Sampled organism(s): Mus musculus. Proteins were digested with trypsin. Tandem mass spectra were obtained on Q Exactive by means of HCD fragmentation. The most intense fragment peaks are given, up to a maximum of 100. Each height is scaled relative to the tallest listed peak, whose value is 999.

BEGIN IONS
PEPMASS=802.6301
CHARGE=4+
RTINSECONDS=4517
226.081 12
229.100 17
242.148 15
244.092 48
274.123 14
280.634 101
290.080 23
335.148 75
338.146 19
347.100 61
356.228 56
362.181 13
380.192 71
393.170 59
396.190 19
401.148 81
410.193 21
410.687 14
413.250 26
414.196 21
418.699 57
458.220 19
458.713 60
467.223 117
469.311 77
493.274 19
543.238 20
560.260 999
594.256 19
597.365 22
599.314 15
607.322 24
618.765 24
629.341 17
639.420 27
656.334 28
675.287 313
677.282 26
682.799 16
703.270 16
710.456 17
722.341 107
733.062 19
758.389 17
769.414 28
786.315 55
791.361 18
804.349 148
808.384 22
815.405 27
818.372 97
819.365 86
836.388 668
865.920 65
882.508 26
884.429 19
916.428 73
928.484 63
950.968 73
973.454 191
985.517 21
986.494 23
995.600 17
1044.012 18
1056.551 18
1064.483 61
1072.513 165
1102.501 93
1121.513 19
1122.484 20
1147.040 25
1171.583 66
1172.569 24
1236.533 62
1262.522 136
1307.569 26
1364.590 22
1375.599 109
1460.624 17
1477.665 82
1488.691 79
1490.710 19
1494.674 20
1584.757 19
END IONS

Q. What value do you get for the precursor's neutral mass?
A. Mass (neutral) 3206.491 Da, computed as (m/z − 1.00728) × 4.

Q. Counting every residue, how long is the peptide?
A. Its length is 27 residues.

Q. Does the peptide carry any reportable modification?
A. Yes, record a diglycine remnant of ubiquitin on K15, carbamidomethylation on C18 and carbamidomethylation on C26.

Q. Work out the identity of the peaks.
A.
ion	m/z
internal PM	229.10
internal LQ	242.15
internal QD	244.09
internal LC[+57.0215]	274.12
y4^2+	280.63
internal C[+57.0215]E	290.08
y2	335.15
y5^2+	338.15
internal C[+57.0215]EG	347.10
internal LK[+114.0429]	356.23
b3-H2O	362.18
b3	380.19
y6-H2O^2+	393.17
internal PMGD	401.15
b7-NH3^2+	410.19
internal GLK[+114.0429]	413.25
internal GLQD	414.20
b7^2+	418.70
b8-H2O^2+	458.22
y7^2+	458.71
b8^2+	467.22
internal LK[+114.0429]L	469.31
b4	493.27
y4-NH3	543.24
y4	560.26
b5	607.32
b11^2+	618.77
internal K[+114.0429]LLC[+57.0215]	629.34
y5	675.29
b13^2+	682.80
b6	722.34
y6-NH3	786.32
y20^3+	791.36
b7-H2O	818.37
b7-NH3	819.37
b7	836.39
y13^2+	865.92
y7	916.43
y15^2+	950.97
y8	973.45
y16^2+	986.49
y17^2+	1044.01
b9	1064.48
y18^2+	1072.51
y9	1102.50
b10	1121.51
b11	1236.53
y10	1262.52
b12	1307.57
b13	1364.59
y11	1375.60
b14-NH3	1460.62
b14	1477.67
y12	1488.69

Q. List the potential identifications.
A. ELHLNDNPMGDAGLK[+114.0429]LLC[+57.0215]EGLQDPQC[+57.0215]R, probability 99%

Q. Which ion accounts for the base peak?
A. m/z 560.260 = y4; the last 4 residues (PQCR), charge 1+.

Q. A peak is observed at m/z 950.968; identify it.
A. That's y15^2+ at m/z 950.968, in other words the last 15 residues (GLKLLCEGLQDPQCR), charge 2+.

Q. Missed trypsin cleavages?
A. There are none.